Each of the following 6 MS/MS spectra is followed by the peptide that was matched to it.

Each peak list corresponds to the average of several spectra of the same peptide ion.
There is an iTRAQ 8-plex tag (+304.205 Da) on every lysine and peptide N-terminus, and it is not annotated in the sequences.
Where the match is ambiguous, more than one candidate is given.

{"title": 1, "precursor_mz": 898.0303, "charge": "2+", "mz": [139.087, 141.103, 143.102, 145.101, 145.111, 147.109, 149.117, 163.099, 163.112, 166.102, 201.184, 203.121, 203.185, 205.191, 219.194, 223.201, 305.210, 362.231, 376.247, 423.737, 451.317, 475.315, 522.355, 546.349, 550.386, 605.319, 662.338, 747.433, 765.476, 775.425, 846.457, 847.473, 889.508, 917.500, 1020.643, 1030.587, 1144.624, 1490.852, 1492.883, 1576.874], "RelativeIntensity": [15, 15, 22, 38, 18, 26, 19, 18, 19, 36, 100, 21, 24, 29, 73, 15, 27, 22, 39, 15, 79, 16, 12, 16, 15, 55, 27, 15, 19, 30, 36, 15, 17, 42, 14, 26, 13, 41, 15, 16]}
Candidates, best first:
1. GGADGIAAINTVK (0.99)
Share of listed intensity explained: 41%; Cleavages seen: 10 of 12; From protein: NAD-dependent dihydropyrimidine dehydrogenase subunit PreA (preA, P25889); Species: Escherichia coli
Peak assignments: whole tag = 305.210 | b1 = 362.231 | y1 = 451.317 | y2 = 550.386 | b4 = 605.319 | b5 = 662.338 | a6 = 747.433 | y4 = 765.476 | b6 = 775.425 | b7 = 846.457 | b7 M+1 = 847.473 | p-NH3(2+) = 889.508 | b8 = 917.500 | y7 = 1020.643 | b9 = 1030.587 | b10 = 1144.624

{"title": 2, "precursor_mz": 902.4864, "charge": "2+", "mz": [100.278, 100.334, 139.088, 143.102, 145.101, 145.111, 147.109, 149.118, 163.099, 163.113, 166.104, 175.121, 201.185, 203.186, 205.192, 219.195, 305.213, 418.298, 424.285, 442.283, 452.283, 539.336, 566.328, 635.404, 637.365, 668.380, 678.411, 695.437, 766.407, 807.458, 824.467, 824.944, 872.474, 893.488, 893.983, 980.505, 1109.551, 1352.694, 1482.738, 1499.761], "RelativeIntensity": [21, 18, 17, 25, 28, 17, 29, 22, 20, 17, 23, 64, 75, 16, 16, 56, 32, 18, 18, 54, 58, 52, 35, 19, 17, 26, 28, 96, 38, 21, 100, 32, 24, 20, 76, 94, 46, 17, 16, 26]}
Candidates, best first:
1. FNAEVDEPRPGLR (0.99)
Share of listed intensity explained: 52%; Cleavages seen: 8 of 12; From protein: 3-mercaptopyruvate sulfurtransferase (sseA, P31142); Species: Escherichia coli
Peak assignments: y1 = 175.121 | whole tag = 305.213 | a1 = 424.285 | y4 = 442.283 | b1 = 452.283 | b2 = 566.328 | b3 = 637.365 | y6-NH3 = 678.411 | y6 = 695.437 | b4 = 766.407 | y7-NH3 = 807.458 | p-H2O(2+) = 893.488 | p-NH3(2+) = 893.983 | b6 = 980.505 | b7 = 1109.551 | y12 = 1352.694 | b11-NH3 = 1499.761

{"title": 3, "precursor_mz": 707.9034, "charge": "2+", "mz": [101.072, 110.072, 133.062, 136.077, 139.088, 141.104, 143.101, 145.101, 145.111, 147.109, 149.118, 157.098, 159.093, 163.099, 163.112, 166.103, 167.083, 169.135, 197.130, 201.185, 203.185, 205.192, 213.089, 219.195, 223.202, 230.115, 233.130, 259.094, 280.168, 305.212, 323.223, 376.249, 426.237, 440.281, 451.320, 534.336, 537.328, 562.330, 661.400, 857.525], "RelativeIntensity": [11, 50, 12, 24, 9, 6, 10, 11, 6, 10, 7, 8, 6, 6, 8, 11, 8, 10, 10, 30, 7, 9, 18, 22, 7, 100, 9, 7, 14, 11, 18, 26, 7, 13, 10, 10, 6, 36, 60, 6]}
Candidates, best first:
1. AWVPVTQVPN (0.99)
Share of listed intensity explained: 50%; Cleavages seen: 6 of 9; From protein: Xaa-Pro dipeptidase (pepQ, P21165); Species: Escherichia coli
Peak assignments: imm(Q) = 101.072 | y1 = 133.062 | imm(W) = 159.093 | int(VP-CO) = 169.135 | int(VP) = 197.130 | y2-NH3 = 213.089 | y2 = 230.115 | whole tag = 305.212 | b1 = 376.249 | int(PVTQ) = 426.237 | a2 = 534.336 | b2 = 562.330 | b3 = 661.400 | b5 = 857.525

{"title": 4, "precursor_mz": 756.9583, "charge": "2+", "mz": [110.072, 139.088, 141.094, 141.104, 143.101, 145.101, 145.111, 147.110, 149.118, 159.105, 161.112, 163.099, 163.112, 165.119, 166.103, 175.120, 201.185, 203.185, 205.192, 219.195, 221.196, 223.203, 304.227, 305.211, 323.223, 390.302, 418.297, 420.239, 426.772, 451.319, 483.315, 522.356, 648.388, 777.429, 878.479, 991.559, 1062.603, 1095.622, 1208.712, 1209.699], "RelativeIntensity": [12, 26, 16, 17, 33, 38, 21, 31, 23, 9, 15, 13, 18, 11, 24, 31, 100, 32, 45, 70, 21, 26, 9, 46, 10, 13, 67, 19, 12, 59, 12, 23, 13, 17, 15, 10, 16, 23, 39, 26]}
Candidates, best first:
1. ITEETLAK (0.99)
Share of listed intensity explained: 29%; Cleavages seen: 6 of 7; From protein: Glucose-6-phosphate isomerase (pgi, P0A6T1); Species: Escherichia coli
Peak assignments: whole tag = 305.211 | a1 = 390.302 | b1 = 418.297 | y1 = 451.319 | y2 = 522.356 | b3 = 648.388 | b4 = 777.429 | b5 = 878.479 | b6 = 991.559 | b7 = 1062.603 | y7 = 1095.622

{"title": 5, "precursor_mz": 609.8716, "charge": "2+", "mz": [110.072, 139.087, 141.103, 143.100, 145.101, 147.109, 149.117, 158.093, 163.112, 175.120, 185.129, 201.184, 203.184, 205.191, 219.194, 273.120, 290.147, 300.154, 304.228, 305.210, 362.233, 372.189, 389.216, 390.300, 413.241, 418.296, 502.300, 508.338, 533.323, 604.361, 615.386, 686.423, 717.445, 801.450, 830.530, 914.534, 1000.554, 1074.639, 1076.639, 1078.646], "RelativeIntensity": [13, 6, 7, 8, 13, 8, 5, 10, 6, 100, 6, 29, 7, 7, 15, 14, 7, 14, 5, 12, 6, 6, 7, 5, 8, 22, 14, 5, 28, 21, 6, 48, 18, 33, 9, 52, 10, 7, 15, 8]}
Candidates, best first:
1. IDAILVDR (0.99)
Share of listed intensity explained: 63%; Cleavages seen: 7 of 7; From protein: L-cystine-binding protein TcyJ (tcyJ, P0AEM9); Species: Escherichia coli
Peak assignments: y1-NH3 = 158.093 | y1 = 175.120 | int(AI) = 185.129 | y2-NH3 = 273.120 | y2 = 290.147 | int(DAI) = 300.154 | whole tag = 305.210 | y3-NH3 = 372.189 | y3 = 389.216 | a1 = 390.300 | int(DAIL) = 413.241 | b1 = 418.296 | y4 = 502.300 | b2 = 533.323 | b3 = 604.361 | y5 = 615.386 | y6 = 686.423 | b4 = 717.445 | y7 = 801.450 | b5 = 830.530

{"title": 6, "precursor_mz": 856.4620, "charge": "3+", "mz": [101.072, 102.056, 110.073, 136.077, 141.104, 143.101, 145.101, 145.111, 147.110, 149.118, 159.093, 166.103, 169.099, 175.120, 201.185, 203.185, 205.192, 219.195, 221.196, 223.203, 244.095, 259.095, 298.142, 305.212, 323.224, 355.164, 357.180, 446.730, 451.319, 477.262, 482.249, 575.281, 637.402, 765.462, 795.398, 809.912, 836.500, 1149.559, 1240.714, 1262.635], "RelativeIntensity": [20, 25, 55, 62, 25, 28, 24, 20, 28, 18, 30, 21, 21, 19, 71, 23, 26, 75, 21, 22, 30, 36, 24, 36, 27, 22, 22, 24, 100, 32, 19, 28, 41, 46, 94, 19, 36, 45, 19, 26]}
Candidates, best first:
1. GN[Deamidated]GFNPAEGLINELAGAWK (0.85)
Share of listed intensity explained: 42%; Cleavages seen: 8 of 18; From protein: Bifunctional glutathionylspermidine synthetase/amidase (gss, P0AES0); Species: Escherichia coli
Peak assignments: imm(E) = 102.056 | imm(W) = 159.093 | int(PAE) = 298.142 | whole tag = 305.212 | int(PAEG) = 355.164 | int(INE) = 357.180 | y1 = 451.319 | b2 = 477.262 | y2 = 637.402 | y4 = 765.462 | b5 = 795.398 | y5 = 836.500 | b9 = 1149.559 | b10 = 1262.635

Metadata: In terms of species, the sample is from Escherichia coli. The technique used to fragment the peptides was HCD.